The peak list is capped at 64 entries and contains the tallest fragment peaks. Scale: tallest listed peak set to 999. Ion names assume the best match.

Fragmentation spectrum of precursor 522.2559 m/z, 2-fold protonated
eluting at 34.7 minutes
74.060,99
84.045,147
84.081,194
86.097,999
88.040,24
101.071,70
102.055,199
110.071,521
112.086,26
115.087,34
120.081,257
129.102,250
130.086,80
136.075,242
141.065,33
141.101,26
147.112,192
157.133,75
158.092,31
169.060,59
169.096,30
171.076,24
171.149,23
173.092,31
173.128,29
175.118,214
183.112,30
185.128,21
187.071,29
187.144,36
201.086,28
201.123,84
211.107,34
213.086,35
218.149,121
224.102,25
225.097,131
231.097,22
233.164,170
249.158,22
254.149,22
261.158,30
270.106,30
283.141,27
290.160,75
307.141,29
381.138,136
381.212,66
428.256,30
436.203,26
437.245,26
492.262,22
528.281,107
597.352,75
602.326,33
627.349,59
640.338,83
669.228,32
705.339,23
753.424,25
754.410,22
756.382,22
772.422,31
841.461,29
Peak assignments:
* 120.08 = imm. F
* 129.10 = y1-H2O
* 136.08 = imm. Y
* 102.06 = a1
* 84.08 = imm. K-NH3
* 147.11 = y1
* 84.05 = imm. E-H2O
* 218.15 = y2
* 528.28 = y4
* 74.06 = imm. T
* 201.12 = y2-NH3
* 130.09 = y1-NH3
* 381.21 = y3
* 627.35 = y5
* 169.06 = b2-H2O
* 270.11 = b3-H2O
* 187.07 = b2
Rank 1: EGTEVFYAK 0.99
Mods: none; Molecular formula: C48H70N10O16; Calculated mass: 1042.4971 Da; Precursor mass error: +0.1 ppm; Share of listed intensity explained: 38%; Backbone bonds with an ion: 6 of 8

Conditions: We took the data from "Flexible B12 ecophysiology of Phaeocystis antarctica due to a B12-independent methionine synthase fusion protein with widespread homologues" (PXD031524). The analysed material came from Phaeocystis antarctica. The study examines how the Antarctic haptophyte Phaeocystis antarctica responds to a matrix of iron and vitamin B12 conditions, testing whether it requires B12. Cultures were analysed by label-free shotgun proteomics with proteogenomics, which detected a B12-independent methionine synthase fusion protein (MetE-fusion). Digestion protease: trypsin. Analysis was carried out on Q Exactive.